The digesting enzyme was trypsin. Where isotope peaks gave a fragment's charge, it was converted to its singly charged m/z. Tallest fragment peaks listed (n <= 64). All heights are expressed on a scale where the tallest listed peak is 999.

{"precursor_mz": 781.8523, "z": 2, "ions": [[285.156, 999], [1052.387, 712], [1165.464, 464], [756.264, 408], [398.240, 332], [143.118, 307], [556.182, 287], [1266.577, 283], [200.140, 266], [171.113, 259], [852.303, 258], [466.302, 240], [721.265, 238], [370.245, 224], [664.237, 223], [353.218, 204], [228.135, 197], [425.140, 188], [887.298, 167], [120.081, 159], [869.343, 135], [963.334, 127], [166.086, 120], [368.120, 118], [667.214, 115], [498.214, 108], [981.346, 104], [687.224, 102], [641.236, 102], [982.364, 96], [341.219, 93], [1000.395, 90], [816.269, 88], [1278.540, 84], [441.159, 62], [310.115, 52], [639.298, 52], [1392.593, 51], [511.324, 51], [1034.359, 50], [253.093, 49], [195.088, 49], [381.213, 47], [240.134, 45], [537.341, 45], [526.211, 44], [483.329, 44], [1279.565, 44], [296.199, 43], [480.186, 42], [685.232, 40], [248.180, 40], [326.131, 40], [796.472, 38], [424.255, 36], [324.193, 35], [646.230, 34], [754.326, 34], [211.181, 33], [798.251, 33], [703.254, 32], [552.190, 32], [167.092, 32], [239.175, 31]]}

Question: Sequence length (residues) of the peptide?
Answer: Its length is 14 residues.

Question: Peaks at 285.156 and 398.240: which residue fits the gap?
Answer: A difference of 113.084 is observed; it matches leucine or isoleucine (L/I), residue mass 113.084.

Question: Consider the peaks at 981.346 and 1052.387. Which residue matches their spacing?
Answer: The difference is 71.041, which corresponds to alanine (A), residue mass 71.037.

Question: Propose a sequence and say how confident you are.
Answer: GLNLLAEMGHDDMF (confident, 99%)

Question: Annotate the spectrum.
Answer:
- 166.09: y1
- 664.24: y5
- 721.27: y6
- 852.30: y7
- 981.35: y8
- 1052.39: y9
- 1165.46: y10
- 1278.54: y11
- 1392.59: y12
- 171.11: b2
- 285.16: b3
- 398.24: b4
- 511.32: b5
- 1266.58: b12
- 646.23: y5-H2O
- 703.25: y6-H2O
- 963.33: y8-H2O
- 1034.36: y9-H2O
- 381.21: b4-NH3
- 143.12: a2
- 370.25: a4
- 483.33: a5
- 167.09: GH-CO internal
- 195.09: GH internal
- 200.14: LN-CO internal
- 228.14: LN internal
- 253.09: HD internal
- 310.12: GHD internal
- 341.22: LNL internal
- 368.12: HDD internal
- 425.14: GHDD internal
- 120.08: imm(F)